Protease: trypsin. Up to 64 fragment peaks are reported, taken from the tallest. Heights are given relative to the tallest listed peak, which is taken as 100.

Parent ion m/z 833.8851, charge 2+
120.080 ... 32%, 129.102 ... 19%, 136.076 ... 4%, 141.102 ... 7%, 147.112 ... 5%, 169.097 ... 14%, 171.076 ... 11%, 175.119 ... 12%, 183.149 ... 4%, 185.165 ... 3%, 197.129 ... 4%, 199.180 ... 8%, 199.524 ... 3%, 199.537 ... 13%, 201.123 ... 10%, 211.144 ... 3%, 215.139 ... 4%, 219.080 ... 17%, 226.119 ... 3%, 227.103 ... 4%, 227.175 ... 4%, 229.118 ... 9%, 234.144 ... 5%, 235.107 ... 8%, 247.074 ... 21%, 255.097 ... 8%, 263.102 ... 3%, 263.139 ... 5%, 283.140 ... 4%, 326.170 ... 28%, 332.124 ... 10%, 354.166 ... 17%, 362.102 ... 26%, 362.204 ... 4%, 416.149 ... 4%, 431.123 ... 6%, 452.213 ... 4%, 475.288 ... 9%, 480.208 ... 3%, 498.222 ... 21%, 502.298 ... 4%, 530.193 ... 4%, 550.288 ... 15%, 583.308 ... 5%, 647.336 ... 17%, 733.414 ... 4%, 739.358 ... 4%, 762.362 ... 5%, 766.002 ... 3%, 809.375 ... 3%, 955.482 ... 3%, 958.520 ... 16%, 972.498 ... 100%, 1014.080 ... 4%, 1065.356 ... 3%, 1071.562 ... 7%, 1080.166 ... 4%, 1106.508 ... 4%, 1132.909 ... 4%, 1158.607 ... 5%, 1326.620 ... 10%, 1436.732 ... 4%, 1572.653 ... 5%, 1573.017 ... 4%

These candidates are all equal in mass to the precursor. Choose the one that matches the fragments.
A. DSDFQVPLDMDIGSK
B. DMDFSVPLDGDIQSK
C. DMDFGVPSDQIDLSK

Candidate B. Matched fragment ions of the b and y series: 2 for A, 11 for B and 5 for C.

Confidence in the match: 99%
Assigned peaks: F immonium (120.080), y1-H2O (129.102), y1 (147.112), PL-CO internal (183.149), VP internal (197.129), LD-CO internal (201.123), PL internal (211.144), a2 (219.080), LD internal (229.118), y2 (234.144), FS internal (235.107), b2 (247.074), DF internal (263.102), PLD internal (326.170), b3 (362.102), y3 (362.204), y4 (475.288), PLDGD internal (498.222), y6 (647.336), y7 (762.362), y9 (972.498), y10 (1071.562), y11 (1158.607)